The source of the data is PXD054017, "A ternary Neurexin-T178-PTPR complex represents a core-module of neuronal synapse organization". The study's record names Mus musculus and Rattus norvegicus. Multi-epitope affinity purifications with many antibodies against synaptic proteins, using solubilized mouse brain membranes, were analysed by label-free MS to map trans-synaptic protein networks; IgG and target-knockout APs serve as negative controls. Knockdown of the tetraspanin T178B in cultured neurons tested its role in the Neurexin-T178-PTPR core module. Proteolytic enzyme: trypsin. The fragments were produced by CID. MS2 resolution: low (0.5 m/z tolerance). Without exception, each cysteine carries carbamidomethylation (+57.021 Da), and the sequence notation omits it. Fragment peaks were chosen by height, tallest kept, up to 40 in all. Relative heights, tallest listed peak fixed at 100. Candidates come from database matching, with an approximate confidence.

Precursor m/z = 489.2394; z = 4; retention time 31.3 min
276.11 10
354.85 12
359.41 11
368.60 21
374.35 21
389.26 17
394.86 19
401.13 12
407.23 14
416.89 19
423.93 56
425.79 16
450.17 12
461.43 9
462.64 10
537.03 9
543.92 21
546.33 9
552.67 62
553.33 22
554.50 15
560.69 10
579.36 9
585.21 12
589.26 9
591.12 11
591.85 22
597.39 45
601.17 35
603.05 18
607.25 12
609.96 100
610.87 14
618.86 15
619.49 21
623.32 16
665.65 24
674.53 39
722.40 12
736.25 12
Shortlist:
* FKDSEENEEVKETTLR, 0.99
Modified residues: none | Formula: C82H132N22O33 | Monoisotopic mass: 1952.9327 Da | Precursor error: -2.2 ppm | Share of listed intensity explained: 44% | Cleavages seen: 6 of 15 | Neutral mass: 1952.928 Da
Assignments:
- y10²⁺, 609.96
- y9²⁺, 552.67
- y7²⁺, 423.93
- y11²⁺, 674.53
- b6²⁺, 368.60
- y3, 389.26
- b7²⁺, 425.79
- b6, 736.25
- b5, 607.25
- a4 or y11³⁺, 450.17
- b2, 276.11
- b5-H2O, 589.26